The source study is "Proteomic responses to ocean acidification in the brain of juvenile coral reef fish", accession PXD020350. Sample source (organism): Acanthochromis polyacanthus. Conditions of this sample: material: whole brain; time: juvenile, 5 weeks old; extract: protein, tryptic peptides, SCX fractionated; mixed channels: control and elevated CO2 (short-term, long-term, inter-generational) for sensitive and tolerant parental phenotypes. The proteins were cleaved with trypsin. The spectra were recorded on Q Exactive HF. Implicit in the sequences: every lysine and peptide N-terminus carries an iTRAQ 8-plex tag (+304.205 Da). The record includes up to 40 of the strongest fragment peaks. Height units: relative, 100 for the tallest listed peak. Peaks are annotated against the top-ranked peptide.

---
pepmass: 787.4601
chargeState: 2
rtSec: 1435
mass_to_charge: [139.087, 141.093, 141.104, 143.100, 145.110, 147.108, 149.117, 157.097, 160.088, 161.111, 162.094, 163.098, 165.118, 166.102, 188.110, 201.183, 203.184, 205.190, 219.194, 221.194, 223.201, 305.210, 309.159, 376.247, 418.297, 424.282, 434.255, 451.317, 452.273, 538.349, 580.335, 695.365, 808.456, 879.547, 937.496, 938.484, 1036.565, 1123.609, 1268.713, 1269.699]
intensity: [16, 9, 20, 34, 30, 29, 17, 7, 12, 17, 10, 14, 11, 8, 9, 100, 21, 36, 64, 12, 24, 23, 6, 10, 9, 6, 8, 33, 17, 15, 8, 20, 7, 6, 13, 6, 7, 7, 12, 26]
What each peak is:
- y1 +K, 451.317
- y2 +S, 538.349
- y5 +IEV, 879.547
- b1 +F, 452.273
- b2 +Q, 580.335
- b3 +D, 695.365
- b4 +I, 808.456
- b5 +E, 937.496
- b6 +V, 1036.565
- b7 +S, 1123.609
- a1, 424.282
- whole tag, 305.210
Potential peptides:
1. FQDIEVSK, probability 90%
Modified residues: only the fixed ones
Molecular formula: C57[13C]14H116N16[15N]2O21
Calculated monoisotopic mass: 1572.8973 Da
Precursor mass error: +5.3 ppm
Explained intensity: 22%
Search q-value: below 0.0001
Neutral mass: 1572.906 Da